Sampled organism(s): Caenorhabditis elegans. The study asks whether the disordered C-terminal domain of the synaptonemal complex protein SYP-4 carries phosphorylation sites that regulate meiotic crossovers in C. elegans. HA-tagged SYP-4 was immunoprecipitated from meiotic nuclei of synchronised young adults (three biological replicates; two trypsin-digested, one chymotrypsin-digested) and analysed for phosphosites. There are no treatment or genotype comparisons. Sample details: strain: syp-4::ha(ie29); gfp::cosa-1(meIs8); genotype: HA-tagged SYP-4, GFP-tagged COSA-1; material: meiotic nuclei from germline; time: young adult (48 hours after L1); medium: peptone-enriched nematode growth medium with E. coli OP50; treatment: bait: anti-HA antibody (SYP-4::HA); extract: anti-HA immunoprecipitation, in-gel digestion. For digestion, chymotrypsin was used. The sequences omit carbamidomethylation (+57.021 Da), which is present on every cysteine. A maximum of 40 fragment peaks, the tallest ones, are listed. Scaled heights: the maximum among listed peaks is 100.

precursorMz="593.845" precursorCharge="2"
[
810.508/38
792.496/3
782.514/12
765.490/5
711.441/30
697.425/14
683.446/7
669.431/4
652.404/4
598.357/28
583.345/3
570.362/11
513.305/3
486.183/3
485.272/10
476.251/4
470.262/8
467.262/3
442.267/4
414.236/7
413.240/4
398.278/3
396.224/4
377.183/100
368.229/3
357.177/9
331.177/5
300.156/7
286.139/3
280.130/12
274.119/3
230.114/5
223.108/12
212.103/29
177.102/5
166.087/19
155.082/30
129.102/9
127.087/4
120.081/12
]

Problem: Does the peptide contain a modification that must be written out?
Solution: No modifications to list.

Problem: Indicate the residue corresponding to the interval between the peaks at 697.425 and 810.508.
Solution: Here the gap is 113.083, a match for leucine or isoleucine (L/I) with its residue mass of 113.084.

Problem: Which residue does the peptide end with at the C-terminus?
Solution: That is phenylalanine (F).

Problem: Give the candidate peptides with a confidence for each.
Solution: NLELVKIPNF
How sure: very likely, 95%

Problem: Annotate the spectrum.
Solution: 377.183: y3; 810.508: b7; 212.103: internal PN; 166.087: y1; 697.425: b6; 280.130: y2; 120.081: immonium F; 782.514: a7; 357.177: b3; 470.262: b4; 669.431: a6; 442.267: a4; 792.496: b7-18

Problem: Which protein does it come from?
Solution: Small ribosomal subunit protein mS35 mitochondrial conserved domain-containing protein (mrps-35, Q9NEI6), residues 143 to 152.

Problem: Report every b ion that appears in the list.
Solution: b3, b4, b6 and b7.